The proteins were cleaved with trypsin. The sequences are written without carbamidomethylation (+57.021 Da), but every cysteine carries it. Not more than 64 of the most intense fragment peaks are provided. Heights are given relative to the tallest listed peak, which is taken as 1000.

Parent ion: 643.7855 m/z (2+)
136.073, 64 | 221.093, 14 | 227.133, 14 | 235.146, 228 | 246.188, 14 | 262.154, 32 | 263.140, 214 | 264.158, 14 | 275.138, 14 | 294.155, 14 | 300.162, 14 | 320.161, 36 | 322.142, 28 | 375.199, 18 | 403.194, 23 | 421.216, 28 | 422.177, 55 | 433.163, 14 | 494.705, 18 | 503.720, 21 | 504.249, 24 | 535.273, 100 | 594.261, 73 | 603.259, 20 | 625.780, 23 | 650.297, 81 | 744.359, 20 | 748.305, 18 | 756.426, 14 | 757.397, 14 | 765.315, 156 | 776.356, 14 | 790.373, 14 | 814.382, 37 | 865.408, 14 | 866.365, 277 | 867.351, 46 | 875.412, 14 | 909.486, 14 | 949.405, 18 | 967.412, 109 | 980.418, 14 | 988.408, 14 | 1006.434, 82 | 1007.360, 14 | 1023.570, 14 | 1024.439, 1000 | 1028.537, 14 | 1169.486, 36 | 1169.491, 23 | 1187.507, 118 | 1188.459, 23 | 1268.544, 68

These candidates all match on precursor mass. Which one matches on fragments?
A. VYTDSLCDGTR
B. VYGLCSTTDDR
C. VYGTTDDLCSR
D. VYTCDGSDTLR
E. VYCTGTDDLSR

It's C: VYGTTDDLCSR. Number of matched b and y ions: 4 for A, 6 for B, 14 for C, 4 for D and 5 for E.

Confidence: 0.99
Fragment assignments: y2 (262.154) | y3 (422.177) | y4 (535.273) | y5 (650.297) | y6 (765.315) | y7 (866.365) | y8 (967.412) | y9 (1024.439) | y10 (1187.507) | y10 2+ (594.261) | b2 (263.140) | b3 (320.161) | b4 (421.216) | b8 (865.408) | y6-NH3 (748.305) | y8-H2O (949.405) | y9-H2O (1006.434) | y9-H2O 2+ (503.720) | y10-H2O (1169.491) | b4-H2O (403.194) | b5-H2O (504.249) | a2 (235.146) | int YG (221.093) | int YGT (322.142) | int TTDD (433.163) | immonium Y (136.073)